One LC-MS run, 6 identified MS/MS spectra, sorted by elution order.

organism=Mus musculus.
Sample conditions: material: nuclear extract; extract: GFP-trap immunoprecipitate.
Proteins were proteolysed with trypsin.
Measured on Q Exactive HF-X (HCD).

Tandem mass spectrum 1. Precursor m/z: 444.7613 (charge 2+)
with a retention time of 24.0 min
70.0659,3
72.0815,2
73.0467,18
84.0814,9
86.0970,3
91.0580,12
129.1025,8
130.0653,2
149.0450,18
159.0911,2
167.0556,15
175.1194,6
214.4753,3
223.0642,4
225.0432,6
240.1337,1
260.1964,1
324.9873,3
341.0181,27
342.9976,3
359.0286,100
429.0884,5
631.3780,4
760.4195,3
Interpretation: KELETLR (prob. 90%)
Chemical formula: C38H69N11O13
Calculated mass: 887.5076 Da
Precursor mass error: +0.5 ppm
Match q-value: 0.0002
Observed mass: 887.508 Da
Ions assigned: 175.12 y1; 631.38 y5; 760.42 y6; 240.13 b2-H2O; 84.08 Imm-K-NH3; 86.10 Imm-L/I

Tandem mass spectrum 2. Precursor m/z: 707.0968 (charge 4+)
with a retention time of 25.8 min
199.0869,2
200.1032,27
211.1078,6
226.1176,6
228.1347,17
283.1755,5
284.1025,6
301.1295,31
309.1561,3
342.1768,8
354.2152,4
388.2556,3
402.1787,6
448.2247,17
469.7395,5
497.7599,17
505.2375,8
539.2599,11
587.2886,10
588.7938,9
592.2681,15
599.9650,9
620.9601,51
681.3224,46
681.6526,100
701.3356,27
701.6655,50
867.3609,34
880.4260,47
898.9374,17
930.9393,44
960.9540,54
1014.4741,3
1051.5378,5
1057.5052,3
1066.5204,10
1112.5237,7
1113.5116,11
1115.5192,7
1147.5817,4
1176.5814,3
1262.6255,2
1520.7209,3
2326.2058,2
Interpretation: LNNPQKNEQPAASGNDSEKEQASLQK (prob. 90%)
Chemical formula: C115H189N37O46
Calculated mass: 2824.3587 Da
Precursor mass error: -0.2 ppm
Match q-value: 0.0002
Protein's organism: Mus musculus
Observed mass: 2824.358 Da
Ions assigned: 388.26 y3; 1262.63 y11; 1520.72 y14; 880.43 y17++; 587.29 y17+++; 228.13 b2; 342.18 b3; 469.74 b8++; 1066.52 b9; 211.11 b2-NH3

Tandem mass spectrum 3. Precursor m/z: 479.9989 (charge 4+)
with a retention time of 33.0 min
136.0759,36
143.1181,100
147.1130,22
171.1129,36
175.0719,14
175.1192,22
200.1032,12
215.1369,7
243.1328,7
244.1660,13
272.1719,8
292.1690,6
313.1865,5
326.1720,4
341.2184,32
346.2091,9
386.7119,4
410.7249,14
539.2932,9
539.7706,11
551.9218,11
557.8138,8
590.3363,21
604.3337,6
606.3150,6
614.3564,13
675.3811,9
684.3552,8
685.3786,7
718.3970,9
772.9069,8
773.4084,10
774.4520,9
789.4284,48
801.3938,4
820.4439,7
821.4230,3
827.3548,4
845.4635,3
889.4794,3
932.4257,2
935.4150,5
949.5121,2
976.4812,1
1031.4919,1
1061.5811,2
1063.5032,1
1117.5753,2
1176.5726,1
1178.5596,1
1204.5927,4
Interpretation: GIDSSYRPTQKDVEPPK (prob. 90%)
Chemical formula: C83H133N23O29
Calculated mass: 1915.9640 Da
Precursor mass error: +1.3 ppm
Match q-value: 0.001
Protein's organism: Mus musculus
Observed mass: 1915.966 Da
Ions assigned: 147.11 y1; 244.17 y2; 341.22 y3; 684.36 y6; 772.91 y13++; 171.11 b2; 143.12 a2; 175.07 internal SS; 326.17 internal VEP; 136.08 Imm-Y; 773.41 y13++ iso1

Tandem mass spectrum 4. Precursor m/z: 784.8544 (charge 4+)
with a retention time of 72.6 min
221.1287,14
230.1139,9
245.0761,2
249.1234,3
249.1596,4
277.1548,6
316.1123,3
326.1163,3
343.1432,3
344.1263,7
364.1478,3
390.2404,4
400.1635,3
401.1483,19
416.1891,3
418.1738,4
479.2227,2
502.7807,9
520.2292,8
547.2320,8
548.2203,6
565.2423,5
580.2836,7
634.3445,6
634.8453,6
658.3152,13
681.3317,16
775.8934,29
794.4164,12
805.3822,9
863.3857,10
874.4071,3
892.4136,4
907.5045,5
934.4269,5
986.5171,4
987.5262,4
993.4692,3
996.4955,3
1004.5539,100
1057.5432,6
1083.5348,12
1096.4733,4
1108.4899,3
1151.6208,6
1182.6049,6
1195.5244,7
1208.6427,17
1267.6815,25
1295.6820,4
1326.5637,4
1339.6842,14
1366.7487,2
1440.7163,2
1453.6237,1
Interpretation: RGSDELFSTCVSNGPFIMSSSASAANGNDSK (prob. 90%)
Chemical formula: C128H202N38O50S2
Calculated mass: 3135.3873 Da
Precursor mass error: +0.4 ppm
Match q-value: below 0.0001
Protein's organism: Mus musculus
Observed mass: 3135.388 Da
Ions assigned: 520.23 y5; 863.39 y9; 934.43 y10; 1108.49 y12; 1326.56 y14; 416.19 b4; 658.32 b6; 805.38 b7; 892.41 b8; 993.47 b9; 1096.47 b10; 1195.52 b11; 1453.62 b14; 874.41 b8-H2O
Probably mixed in: TFDEAASTYVPIAQQVEAFHK/3 at m/z 784.72, with 249.12 b2; 364.15 b3; 1057.54 y9; 1267.68 y11; 1366.75 y12

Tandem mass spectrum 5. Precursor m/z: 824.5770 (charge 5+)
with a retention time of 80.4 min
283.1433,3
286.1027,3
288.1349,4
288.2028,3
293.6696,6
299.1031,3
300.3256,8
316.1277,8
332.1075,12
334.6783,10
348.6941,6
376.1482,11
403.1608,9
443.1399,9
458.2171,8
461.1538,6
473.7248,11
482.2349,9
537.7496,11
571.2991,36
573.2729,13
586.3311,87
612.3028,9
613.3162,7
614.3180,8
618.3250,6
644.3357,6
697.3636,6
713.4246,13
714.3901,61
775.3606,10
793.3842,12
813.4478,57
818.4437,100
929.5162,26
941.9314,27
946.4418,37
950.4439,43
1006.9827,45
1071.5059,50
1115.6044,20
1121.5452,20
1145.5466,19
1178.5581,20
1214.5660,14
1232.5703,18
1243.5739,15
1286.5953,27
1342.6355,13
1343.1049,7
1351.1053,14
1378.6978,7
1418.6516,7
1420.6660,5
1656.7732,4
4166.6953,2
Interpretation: WRDLPYDQASWESEDVEIQDYDLFKQSYWNHR (prob. 99%)
Chemical formula: C187H256N48O59
Calculated mass: 4117.8507 Da
Precursor mass error: -0.5 ppm
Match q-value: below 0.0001
Protein's organism: Mus musculus
Observed mass: 4117.849 Da
Ions assigned: 612.30 y4; 775.36 y5; 288.13 y6+++; 1378.70 y10; 1656.77 y12; 950.44 y14++; 1006.98 y15++; 1071.51 y16++; 1178.56 y18++; 1286.60 y20++; 1351.11 y21++; 458.22 b3; 571.30 b4; 334.68 b5++; 946.44 b7; 473.72 b7++; 537.75 b8++; 1145.55 b9; 573.27 b9++; 1232.57 b10; 1418.65 b11; 941.93 y14-NH3++; 1214.57 b10-H2O; 316.13 internal WE; 332.11 internal SED; 376.15 internal PYD; 403.16 internal SWE; 461.15 internal ESED

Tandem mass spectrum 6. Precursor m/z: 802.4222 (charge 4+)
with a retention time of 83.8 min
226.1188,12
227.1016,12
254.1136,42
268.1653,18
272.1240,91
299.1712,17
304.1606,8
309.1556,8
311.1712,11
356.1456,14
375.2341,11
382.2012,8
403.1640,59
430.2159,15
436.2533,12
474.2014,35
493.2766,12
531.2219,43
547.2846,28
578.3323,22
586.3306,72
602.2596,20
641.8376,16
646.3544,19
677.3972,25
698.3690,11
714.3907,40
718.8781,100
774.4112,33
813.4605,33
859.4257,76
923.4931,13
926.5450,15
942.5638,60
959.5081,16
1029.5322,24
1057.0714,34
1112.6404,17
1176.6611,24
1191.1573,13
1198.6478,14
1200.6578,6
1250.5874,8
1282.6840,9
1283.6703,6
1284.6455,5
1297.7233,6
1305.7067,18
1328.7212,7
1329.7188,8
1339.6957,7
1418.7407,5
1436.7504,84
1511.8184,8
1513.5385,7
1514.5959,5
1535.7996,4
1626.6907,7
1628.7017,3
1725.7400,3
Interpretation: [Acetyl]-ASAMAGAGPAPGLPVAGGPVVPGPGVGIPGKSGEER (prob. 90%)
Chemical formula: C140H228N40O44S
Calculated mass: 3205.6554 Da
Precursor mass error: +1.3 ppm
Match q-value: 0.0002
Protein's organism: Mus musculus
Observed mass: 3205.660 Da
Ions assigned: 304.16 y2; 859.43 y8; 430.22 y8++; 1029.53 y10; 1282.68 y13; 641.84 y13++; 1339.70 y14; 1436.75 y15; 718.88 y15++; 923.49 y20++; 1057.07 y23++; 272.12 b3; 403.16 b4; 474.20 b5; 531.22 b6; 602.26 b7; 1418.74 y15-H2O; 1329.72 y30-H2O++; 254.11 b3-H2O; 226.12 internal AGP; 268.17 internal PGL; 309.16 internal PGPG; 311.17 internal GGPV; 436.25 internal PAPGL